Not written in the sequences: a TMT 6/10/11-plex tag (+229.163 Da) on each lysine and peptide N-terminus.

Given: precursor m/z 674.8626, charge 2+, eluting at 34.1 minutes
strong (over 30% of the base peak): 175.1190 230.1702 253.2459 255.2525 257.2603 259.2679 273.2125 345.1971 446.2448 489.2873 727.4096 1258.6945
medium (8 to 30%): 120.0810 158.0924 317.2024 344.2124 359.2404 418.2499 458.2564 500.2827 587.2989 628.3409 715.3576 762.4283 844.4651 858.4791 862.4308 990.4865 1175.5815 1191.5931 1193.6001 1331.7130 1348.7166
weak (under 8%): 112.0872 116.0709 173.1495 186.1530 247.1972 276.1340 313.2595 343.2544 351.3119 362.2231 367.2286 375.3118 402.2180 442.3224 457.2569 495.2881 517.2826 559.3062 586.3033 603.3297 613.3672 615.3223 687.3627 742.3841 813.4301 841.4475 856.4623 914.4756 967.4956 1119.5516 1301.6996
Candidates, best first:
1. NNEQFQALR - 0.99
Modified residues: only the fixed ones; Elemental formula: C55[13C]4H94N17[15N]O18; Monoisotopic mass: 1347.7098 Da; Backbone bonds with an ion: 7 of 8; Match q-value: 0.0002; Source protein: Ubiquitin receptor RAD23 (KIW84_036252, A0A9D5B6S2); Taxon: Pisum sativum; Precursor neutral mass: 1347.711 Da
Peak assignments: 175.1190 y_1 | 359.2404 y_3 | 762.4283 y_6 | 344.2124 b_1 | 458.2564 b_2 | 587.2989 b_3 | 715.3576 b_4 | 862.4308 b_5 | 990.4865 b_6 | 158.0924 y_1-NH3 | 559.3062 a_3 | 687.3627 a_4 | 1348.7166 p | 112.0872 imm. R-NH3 | 120.0810 imm. F | 230.1702 whole tag

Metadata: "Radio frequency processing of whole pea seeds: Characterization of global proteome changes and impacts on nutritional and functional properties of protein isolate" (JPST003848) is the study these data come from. The material is from Lathyrus oleraceus subsp. oleraceus. Recorded for this sample: material: seed protein isolate. Proteolysis: trypsin. Run on Q Exactive.